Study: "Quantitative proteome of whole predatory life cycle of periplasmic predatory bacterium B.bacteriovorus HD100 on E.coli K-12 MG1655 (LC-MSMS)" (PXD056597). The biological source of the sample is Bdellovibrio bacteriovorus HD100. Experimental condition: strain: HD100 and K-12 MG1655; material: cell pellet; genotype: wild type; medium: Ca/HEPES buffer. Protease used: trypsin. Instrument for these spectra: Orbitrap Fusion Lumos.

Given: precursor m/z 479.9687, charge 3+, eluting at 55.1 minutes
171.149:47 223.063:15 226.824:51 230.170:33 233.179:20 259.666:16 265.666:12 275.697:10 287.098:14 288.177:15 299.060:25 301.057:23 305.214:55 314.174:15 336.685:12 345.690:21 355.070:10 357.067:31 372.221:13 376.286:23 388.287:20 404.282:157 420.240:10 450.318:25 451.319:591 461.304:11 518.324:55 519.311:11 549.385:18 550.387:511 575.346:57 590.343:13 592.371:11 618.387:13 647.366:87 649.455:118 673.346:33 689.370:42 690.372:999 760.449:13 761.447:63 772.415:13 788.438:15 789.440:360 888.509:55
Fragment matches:
451.32,y1
550.39,y2
275.70,y2²⁺
649.46,y3
404.28,b1
518.32,b2
575.35,b3
690.37,b4
789.44,b5
888.51,b6
673.35,b4-NH3
772.42,b5-NH3
376.29,a1
761.45,a5
287.10,internal-NGD
305.21,cleaved tag
Proposed sequence: [TMTpro]-VNGDVVVK[TMTpro] (prob. 0.99)
Mods: a TMTpro tag on the N-terminus and a TMTpro tag on K8
Chemical formula: C52[13C]14H114N12[15N]4O18
Matched intensity: 83%
Cleavages seen: 7 of 7
Residues whose order the peaks leave open: none